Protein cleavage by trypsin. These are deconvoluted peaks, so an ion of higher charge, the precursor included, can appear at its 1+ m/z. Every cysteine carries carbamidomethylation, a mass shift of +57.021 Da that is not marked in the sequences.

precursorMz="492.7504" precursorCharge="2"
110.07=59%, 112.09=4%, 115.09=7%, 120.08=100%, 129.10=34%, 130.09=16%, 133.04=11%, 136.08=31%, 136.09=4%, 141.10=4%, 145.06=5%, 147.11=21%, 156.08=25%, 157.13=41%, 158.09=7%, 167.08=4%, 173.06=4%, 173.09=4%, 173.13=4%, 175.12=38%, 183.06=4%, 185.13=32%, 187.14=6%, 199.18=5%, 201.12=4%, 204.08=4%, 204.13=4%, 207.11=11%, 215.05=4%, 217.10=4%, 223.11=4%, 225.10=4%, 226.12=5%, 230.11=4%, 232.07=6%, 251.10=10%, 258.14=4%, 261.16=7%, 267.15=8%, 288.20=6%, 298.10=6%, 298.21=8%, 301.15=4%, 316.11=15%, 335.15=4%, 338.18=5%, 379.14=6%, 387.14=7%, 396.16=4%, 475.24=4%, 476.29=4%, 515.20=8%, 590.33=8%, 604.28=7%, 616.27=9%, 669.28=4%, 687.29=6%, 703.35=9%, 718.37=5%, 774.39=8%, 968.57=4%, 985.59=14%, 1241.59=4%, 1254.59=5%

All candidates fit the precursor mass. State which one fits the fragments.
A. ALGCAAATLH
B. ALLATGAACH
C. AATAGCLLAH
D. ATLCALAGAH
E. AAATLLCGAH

Answer: B (ALLATGAACH). Ion matches (b and y): 2 for A, 7 for B, 1 for C, 2 for D and 1 for E.

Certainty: 0.99
Ions assigned: 110.07: Imm-H; 133.04: Imm-C(cam); 156.08: y1; 157.13: a2; 185.13: b2; 230.11: internal-ATG; 298.10: y2-H2O; 298.21: b3; 316.11: y2; 387.14: y3; 515.20: y5; 669.28: y7-H2O; 687.29: y7